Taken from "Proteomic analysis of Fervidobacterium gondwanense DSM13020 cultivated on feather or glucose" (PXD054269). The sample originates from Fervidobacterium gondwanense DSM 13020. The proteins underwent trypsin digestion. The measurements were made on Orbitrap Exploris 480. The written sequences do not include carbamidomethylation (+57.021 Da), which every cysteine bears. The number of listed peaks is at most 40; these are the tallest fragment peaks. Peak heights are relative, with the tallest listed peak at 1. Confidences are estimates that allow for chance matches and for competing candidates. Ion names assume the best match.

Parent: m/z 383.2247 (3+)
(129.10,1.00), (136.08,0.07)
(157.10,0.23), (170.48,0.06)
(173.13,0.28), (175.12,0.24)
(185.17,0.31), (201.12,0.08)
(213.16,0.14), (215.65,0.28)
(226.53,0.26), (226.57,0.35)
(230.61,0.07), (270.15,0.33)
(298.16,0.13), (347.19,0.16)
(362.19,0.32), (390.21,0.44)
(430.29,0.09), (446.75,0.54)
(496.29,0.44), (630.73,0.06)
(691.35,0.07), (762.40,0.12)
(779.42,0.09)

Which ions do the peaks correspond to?
mz,ion
129.10,a2
136.08,Imm-Y
157.10,b2
175.12,y1
185.17,int. VI-CO
213.16,int. VI
215.65,y3++
390.21,y6++
430.29,y3
446.75,y7++
496.29,y8++
691.35,y5-NH3
762.40,y6-NH3
779.42,y6

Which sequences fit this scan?
GVVIAYDVRR
Confidence in the match: secure

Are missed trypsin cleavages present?
The enzyme failed to cut after R9, giving a count of 1.

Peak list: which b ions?
b2.

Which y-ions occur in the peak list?
y1, y3, y6, y7 and y8.